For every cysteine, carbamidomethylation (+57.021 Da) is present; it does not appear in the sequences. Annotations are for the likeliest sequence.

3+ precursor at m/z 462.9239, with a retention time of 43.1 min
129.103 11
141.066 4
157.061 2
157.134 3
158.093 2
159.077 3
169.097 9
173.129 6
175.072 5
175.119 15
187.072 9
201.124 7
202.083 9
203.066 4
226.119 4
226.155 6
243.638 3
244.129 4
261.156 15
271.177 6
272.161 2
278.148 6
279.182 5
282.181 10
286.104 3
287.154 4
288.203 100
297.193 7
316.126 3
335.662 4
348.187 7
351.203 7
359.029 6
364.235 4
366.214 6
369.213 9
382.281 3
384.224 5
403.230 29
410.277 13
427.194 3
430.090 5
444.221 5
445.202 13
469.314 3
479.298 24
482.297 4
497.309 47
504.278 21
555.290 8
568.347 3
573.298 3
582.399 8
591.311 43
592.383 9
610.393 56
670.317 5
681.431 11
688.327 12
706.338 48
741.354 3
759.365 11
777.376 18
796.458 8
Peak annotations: {"175.119": "y1", "288.203": "y2", "403.230": "y3", "504.278": "y4", "591.311": "y5", "706.338": "y6", "777.376": "y7", "226.155": "b2", "297.193": "b3", "410.277": "b4", "497.309": "b5", "610.393": "b6", "681.431": "b7", "796.458": "b8", "158.093": "y1-NH3", "271.177": "y2-NH3", "243.638": "y4-H2O^2", "244.129": "y4-NH3^2", "573.298": "y5-H2O", "287.154": "y5-H2O^2", "688.327": "y6-H2O", "759.365": "y7-H2O", "279.182": "b3-H2O", "479.298": "b5-H2O", "592.383": "b6-H2O", "382.281": "a4", "469.314": "a5", "582.399": "a6", "159.077": "int AD-CO", "169.097": "int PA", "173.129": "int IS-CO", "175.072": "int DS-CO", "187.072": "int AD", "201.124": "int IS", "203.066": "int DS", "272.161": "int AIS", "282.181": "int PAI", "369.213": "int PAIS", "482.297": "int PAISL"}
Putative peptide: KPAISLADSTDLR
Assignment confidence: very high
Elemental formula: C59H103N17O21 | Calculated monoisotopic mass: 1385.7514 Da | Error: -1.1 ppm | Intensity explained: 80% | Backbone bonds with an ion: 11 of 12 | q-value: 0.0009 | Organism: Homo sapiens | Observed mass: 1385.750 Da

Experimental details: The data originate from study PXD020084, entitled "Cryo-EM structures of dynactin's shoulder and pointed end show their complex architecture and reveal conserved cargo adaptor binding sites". Source organism: Homo sapiens. Experimental condition: run type: fraction series; material: purified dynactin complex from brain; treatment: BS3 crosslinking; dose: 1.5 mM BS3; time: 2 hours crosslinking at 4 °C; extract: strong cation exchange crosslink enrichment; fraction: SCX fractions 18-19. Proteolysis: trypsin. Measured on Orbitrap Fusion Lumos.